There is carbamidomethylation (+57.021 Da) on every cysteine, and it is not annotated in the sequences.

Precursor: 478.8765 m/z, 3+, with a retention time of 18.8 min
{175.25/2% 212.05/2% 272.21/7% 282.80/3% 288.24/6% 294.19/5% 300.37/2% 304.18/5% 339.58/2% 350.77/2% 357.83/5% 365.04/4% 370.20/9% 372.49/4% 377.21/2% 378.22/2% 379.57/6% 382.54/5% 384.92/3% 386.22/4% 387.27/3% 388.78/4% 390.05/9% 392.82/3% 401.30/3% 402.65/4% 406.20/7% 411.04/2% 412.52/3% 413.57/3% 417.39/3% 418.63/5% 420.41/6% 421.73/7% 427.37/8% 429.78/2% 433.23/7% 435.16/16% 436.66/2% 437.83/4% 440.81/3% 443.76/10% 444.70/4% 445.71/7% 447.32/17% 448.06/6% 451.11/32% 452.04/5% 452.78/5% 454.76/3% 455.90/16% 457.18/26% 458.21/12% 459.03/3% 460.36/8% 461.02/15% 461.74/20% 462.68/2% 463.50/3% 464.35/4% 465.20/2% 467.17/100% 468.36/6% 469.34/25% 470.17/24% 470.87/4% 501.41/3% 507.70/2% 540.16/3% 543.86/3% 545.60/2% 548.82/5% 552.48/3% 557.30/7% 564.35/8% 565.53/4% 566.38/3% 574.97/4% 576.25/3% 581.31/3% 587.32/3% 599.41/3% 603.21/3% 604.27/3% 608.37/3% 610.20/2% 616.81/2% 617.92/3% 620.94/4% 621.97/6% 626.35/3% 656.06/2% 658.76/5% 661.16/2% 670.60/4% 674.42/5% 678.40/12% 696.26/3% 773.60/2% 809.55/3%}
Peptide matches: {"SNHADMTNLM[Oxidation]ER": 0.98}
PTMs: oxidation on M10 | Calculated monoisotopic mass: 1433.6027 Da | Share of listed intensity explained: 15% | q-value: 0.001 | From protein: Aminopeptidase, putative (Tb11.02.4440, Q385B0) | Measured neutral mass: 1433.608 Da | Order not shown by the fragments: S1-D5
Annotation:
175.25 y1
304.18 y2
370.20 b7-H2O^2
390.05 y6^2
451.11 y3
452.04 y3 iso1
455.90 y7^2
564.35 y4
565.53 y4 iso1
678.40 y5

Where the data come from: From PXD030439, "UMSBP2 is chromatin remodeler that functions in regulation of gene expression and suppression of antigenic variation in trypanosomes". Species of origin: Trypanosoma brucei. Sample details: material: cell lysate; treatment: affinity pull-down with TbUMSBP2 bait; extract: high-salt eluate, SDS-PAGE gel band, tryptic digest. Cleaved with trypsin. Instrument used: LTQ Orbitrap. Fragmentation used: CID. Low-resolution MS/MS; allow 0.5 m/z on fragment masses.